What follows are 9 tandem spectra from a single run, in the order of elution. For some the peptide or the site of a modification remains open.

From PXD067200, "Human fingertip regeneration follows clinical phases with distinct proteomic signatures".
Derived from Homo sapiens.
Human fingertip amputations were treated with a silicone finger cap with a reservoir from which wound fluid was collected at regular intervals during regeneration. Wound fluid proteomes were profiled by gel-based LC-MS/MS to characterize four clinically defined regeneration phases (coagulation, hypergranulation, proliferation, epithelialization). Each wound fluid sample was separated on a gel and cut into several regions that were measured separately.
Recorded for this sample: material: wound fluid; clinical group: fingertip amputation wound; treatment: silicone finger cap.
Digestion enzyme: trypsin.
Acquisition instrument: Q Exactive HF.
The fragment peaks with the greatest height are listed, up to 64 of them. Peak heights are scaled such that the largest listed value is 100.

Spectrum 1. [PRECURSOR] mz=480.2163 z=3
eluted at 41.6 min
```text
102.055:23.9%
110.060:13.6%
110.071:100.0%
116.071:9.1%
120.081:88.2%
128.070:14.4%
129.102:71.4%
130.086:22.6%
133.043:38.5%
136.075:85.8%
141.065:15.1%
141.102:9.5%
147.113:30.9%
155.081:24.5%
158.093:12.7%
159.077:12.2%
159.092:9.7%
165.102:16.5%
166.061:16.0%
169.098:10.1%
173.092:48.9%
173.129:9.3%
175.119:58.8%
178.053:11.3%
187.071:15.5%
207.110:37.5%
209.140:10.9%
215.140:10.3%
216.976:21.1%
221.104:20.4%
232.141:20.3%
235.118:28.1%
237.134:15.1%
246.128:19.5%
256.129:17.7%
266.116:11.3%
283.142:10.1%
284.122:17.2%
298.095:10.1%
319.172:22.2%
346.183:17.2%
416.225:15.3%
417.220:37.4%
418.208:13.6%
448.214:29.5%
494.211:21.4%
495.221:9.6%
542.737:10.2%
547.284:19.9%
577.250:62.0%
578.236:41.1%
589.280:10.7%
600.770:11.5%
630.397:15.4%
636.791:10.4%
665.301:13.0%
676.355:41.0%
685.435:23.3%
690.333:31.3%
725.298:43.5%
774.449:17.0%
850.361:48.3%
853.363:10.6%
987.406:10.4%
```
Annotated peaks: 175.119 = y1 +R; 232.141 = y2 +G; 346.183 = y3 +N; 417.220 = y4 +A; 577.250 = y5 +C(cam); 690.333 = y6 +I; 850.361 = y7 +C(cam); 987.406 = y8 +H; 494.211 = y8++; 542.737 = y9++ +P; 284.122 = b2 +(+26)-EQ; 589.280 = b5 +APH; 158.093 = y1-NH3; 266.116 = b2-H2O; 128.070 = a1; 256.129 = a2; 102.055 = immonium E; 110.071 = immonium H; 133.043 = immonium C(cam)
Top hit: (+26)-EQAPHC(cam)IC(cam)ANGR
Reliability: 85%
Could also be: anything else (15%)
Precursor mass error: +2.0 ppm | Organism: Homo sapiens

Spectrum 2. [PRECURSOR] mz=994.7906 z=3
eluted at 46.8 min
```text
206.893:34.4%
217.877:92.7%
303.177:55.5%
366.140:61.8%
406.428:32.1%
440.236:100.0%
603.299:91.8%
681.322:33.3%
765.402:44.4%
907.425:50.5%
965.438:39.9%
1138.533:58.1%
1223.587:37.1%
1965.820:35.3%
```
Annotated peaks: 303.177 = y2 +QR; 440.236 = y3 +H; 603.299 = y4 +Y; 907.425 = b9
Top hit: RPGGEPSPEGTTGQSYN(deam)QYSQRYHQR isolated at M+1
Reliability: 30%
Could also be: RPGGEPSPEGTTGQSYNQ(deam)YSQRYHQR isolated at M+1 (10%); RPGGEPSPEGTTGQ(deam)SYNQYSQRYHQR isolated at M+1 (10%); RPGGEPSPEGTTGQSYNQYSQ(deam)RYHQR isolated at M+1 (10%); anything else (40%)

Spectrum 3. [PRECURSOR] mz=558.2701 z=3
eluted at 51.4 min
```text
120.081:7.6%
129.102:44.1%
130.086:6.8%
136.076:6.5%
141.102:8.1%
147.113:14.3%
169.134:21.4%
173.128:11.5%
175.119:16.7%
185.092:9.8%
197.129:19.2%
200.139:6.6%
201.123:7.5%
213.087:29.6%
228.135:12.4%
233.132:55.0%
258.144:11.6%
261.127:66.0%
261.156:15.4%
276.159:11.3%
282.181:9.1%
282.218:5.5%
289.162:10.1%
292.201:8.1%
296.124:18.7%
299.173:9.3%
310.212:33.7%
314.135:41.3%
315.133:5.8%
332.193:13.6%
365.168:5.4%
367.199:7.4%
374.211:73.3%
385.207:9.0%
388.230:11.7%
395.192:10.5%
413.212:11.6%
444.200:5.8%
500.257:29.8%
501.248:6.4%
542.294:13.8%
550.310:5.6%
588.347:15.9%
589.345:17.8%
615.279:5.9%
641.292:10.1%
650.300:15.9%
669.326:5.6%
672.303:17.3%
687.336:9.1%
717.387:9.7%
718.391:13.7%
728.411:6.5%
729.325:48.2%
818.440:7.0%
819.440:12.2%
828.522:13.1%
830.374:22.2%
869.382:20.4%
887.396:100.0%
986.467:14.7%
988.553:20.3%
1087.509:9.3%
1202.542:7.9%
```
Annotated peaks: 147.113 = y1 +K; 687.336 = y5; 830.374 = b7; 887.396 = b8 +G; 444.200 = b8++; 986.467 = b9 +V; 129.102 = y1-H2O; 130.086 = y1-NH3; 669.326 = y5-H2O; 413.212 = y7-H2O++; 869.382 = b8-H2O; 201.123 = a2; 136.076 = immonium Y
Top hit: LDKAC(cam)EP(ox)GVDYVYK
Reliability: 30%
Could also be: anything else (70%)

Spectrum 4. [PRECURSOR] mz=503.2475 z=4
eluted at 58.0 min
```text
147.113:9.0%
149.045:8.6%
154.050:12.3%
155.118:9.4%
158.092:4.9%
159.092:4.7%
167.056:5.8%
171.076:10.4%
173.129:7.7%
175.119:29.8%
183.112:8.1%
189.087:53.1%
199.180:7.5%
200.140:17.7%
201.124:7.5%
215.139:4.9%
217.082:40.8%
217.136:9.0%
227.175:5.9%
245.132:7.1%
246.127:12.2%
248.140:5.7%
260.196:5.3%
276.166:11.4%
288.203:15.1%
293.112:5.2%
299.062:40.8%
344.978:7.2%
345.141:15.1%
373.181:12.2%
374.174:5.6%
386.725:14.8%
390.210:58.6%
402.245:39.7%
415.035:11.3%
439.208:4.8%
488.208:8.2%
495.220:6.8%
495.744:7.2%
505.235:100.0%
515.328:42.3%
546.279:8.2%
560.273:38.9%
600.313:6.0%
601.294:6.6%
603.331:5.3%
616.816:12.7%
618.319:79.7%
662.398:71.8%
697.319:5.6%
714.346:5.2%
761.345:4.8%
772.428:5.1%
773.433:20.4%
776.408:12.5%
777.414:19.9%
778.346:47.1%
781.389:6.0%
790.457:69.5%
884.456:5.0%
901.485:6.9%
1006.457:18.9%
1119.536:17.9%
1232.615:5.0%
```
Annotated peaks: no ion series assigned
Top hit: none found

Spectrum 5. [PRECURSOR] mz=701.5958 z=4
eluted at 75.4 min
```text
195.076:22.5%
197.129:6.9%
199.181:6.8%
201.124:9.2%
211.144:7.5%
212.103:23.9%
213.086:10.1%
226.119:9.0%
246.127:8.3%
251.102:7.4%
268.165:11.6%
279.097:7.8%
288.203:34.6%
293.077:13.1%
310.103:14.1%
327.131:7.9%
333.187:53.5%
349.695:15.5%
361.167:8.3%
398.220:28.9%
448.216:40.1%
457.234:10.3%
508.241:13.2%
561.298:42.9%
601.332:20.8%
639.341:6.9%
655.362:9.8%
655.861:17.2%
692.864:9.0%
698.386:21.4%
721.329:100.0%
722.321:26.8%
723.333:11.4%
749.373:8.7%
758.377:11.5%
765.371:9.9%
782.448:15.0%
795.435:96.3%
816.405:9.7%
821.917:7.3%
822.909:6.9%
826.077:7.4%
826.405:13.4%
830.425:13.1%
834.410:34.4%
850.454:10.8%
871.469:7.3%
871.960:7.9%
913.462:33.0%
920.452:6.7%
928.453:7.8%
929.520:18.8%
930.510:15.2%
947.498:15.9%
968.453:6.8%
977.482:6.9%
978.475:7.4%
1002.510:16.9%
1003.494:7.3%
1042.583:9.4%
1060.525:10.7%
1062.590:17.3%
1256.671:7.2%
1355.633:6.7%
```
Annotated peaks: 333.187 = y3 +GTR; 448.216 = y4 +D; 561.298 = y5 +L; 721.329 = y6 +C(cam); 361.167 = y6++; 834.410 = y7 +L; 947.498 = y8 +L; 212.103 = b2 +NP; 327.131 = b3 +D; 816.405 = y7-H2O; 968.453 = y16-NH3++; 195.076 = b2-NH3; 310.103 = b3-NH3
Top hit: NPDPWAK(me3)NLNEKDYELLC(cam)LDGTR
Reliability: 20%
Could also be: NPDPWAKNLNEK(me3)DYELLC(cam)LDGTR (15%); anything else (65%)
Same sequence; the site is what is uncertain.

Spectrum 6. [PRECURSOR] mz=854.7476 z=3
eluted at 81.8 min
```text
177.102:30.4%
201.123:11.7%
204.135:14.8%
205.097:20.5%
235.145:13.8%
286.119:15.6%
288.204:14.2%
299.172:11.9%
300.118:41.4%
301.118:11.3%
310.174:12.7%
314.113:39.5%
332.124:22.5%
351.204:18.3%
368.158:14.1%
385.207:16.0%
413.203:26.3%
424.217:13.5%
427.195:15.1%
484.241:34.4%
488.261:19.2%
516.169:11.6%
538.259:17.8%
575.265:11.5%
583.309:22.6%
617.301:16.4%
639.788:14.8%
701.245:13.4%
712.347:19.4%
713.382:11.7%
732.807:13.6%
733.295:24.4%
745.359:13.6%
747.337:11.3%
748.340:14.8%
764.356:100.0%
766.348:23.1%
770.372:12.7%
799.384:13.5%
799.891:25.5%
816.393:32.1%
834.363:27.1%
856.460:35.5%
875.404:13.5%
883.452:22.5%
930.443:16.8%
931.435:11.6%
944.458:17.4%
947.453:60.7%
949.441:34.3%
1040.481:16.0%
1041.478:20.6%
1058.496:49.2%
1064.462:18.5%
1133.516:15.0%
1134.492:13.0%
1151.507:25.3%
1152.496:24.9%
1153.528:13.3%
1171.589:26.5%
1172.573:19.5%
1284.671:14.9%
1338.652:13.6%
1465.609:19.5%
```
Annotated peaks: 204.135 = y2 +GK; 351.204 = y3 +F; 488.261 = y4 +H; 617.301 = y5 +E; 745.359 = y6 +Q; 816.393 = y7 +A; 944.458 = y8 +Q; 1058.496 = y9 +N; 1171.589 = y10 +L; 1284.671 = y11 +L; 834.363 = b8; 947.453 = b9 +I; 575.265 = b10++ +W(ox); 639.788 = b11++ +E; 799.384 = y7-NH3; 1040.481 = y9-H2O; 1041.478 = y9-NH3; 799.891 = y13-NH3++; 770.372 = b8-CH4SO; 883.452 = b9-CH4SO
Top hit: SM(ox)GGKEDLIW(ox)ELLNQAQEHFGK
Reliability: 75%
Could also be: anything else (25%)

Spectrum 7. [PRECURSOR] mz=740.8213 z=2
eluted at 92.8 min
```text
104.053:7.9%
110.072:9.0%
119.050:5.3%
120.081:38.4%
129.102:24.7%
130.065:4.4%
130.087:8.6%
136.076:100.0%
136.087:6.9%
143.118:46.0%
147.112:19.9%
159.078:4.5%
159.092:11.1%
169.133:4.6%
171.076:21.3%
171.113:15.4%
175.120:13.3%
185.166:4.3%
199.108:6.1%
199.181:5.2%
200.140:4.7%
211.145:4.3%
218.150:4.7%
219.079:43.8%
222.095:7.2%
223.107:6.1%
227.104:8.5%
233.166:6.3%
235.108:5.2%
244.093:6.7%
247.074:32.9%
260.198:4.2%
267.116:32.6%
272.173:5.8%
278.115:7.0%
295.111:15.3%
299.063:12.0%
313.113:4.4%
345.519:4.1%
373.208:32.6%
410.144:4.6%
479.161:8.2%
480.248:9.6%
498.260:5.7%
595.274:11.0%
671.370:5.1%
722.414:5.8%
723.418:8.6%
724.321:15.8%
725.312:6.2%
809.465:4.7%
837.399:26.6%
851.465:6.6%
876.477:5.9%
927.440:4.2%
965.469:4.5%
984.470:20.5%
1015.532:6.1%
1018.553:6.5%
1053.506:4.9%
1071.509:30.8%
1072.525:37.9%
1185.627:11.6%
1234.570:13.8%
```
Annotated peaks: 147.112 = y1 +K; 260.198 = y2 +L; 480.248 = y4 +M(diox)G; 595.274 = y5 +D; 724.321 = y6 +E; 837.399 = y7 +L; 984.470 = y8 +F; 1071.509 = y9 +S; 1234.570 = y10 +Y; 247.074 = b2 +DM; 410.144 = b3 +Y; 129.102 = y1-H2O; 130.087 = y1-NH3; 1053.506 = y9-H2O; 479.161 = b4-H2O; 219.079 = a2; 143.118 = int GL-CO; 171.113 = int GL; 235.108 = int SF; 267.116 = int MY-CO; 295.111 = int MY; 104.053 = immonium M; 120.081 = immonium F; 136.076 = immonium Y
Top hit: DMYSFLEDM(diox)GLK
Reliability: 90%
Precursor mass error: +1.3 ppm | Organism: Homo sapiens

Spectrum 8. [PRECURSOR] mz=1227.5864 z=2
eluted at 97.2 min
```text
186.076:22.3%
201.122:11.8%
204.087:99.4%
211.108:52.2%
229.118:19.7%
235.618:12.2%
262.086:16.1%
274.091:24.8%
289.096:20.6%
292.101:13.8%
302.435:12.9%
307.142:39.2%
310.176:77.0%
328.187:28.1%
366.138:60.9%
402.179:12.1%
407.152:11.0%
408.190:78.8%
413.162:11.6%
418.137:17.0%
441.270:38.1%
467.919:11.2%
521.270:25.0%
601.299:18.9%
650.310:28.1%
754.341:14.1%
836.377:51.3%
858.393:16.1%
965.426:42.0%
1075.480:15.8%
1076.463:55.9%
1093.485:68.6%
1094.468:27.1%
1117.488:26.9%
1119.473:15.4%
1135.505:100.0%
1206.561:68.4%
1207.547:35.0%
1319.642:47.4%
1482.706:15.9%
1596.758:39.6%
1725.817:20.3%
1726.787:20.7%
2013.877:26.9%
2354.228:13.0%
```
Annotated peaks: 307.142 = y2 +C(cam)K; 408.190 = y3 +T; 521.270 = y4 +I; 650.310 = y5 +E; 836.377 = y7 +GE; 965.426 = y8 +E; 1093.485 = y9 +Q; 1206.561 = y10 +I; 1319.642 = y11 +L; 1482.706 = y12 +Y; 1596.758 = y13 +N; 1725.817 = y14 +E; 2013.877 = y16 +C(cam)Q; 229.118 = b2 +(ac)-VS; 328.187 = b3 +V; 441.270 = b4 +L; 601.299 = b5 +C(cam); 858.393 = b7 +QE; 1135.505 = b9 +NY; 1075.480 = y9-H2O; 1076.463 = y9-NH3; 211.108 = b2-H2O; 310.176 = b3-H2O; 1117.488 = b9-H2O; 201.122 = a2; 262.086 = int TC(cam); 289.096 = int C(cam)Q; 402.179 = int LC(cam)Q; 407.152 = int ENY; 418.137 = int C(cam)QE
Top hit: (ac)-VSVLC(cam)QENYLIQEGEEITC(cam)K
Reliability: 85%
Could also be: anything else (15%)
Precursor mass error: +5.2 ppm | Organism: Homo sapiens

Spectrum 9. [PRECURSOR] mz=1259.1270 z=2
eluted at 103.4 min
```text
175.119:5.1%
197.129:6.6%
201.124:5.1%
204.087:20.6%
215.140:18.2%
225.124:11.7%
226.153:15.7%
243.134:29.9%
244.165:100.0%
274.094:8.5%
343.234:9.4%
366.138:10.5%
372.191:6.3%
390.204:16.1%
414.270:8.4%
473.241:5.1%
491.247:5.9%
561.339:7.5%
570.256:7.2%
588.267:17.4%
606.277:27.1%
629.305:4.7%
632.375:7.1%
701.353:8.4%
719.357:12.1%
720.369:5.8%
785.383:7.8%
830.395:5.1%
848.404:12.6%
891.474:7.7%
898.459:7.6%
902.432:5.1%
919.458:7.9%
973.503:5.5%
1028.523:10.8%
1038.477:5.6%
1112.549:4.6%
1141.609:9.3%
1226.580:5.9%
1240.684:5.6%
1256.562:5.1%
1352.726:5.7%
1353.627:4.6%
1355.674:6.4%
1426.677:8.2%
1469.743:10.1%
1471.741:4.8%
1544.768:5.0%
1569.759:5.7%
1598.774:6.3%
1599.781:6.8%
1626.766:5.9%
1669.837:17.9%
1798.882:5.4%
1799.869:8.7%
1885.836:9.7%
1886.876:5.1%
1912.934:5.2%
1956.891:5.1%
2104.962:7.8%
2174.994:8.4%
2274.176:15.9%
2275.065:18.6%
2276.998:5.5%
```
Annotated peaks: 244.165 = y2 +PK; 343.234 = y3 +V; 414.270 = y4 +A; 561.339 = y5 +F; 632.375 = y6 +A; 891.474 = y8 +C(cam)V; 1028.523 = y9 +H; 1141.609 = y10 +L; 1240.684 = y11 +V; 1469.743 = y13 +ND; 1598.774 = y14 +E; 1669.837 = y15 +A; 1798.882 = y16 +E; 2275.065 = y20; 243.134 = b2 +(ac)-SL; 390.204 = b3 +F; 491.247 = b4 +T; 606.277 = b5 +D; 719.357 = b6 +L; 848.404 = b7 +E; 1626.766 = b14; 1885.836 = b16 +C(cam)V; 1956.891 = b17 +A; 2174.994 = b19 +FA; 226.153 = y2-H2O; 225.124 = b2-H2O; 372.191 = b3-H2O; 473.241 = b4-H2O; 588.267 = b5-H2O; 701.353 = b6-H2O; 830.395 = b7-H2O; 215.140 = a2; 197.129 = int VP; 1599.781 = y14 13C
Top hit: (ac)-SLFTDLEAENDVLHC(cam)VAFAVPK
Reliability: 85%
Could also be: anything else (15%)
Precursor mass error: +5.4 ppm | Organism: Homo sapiens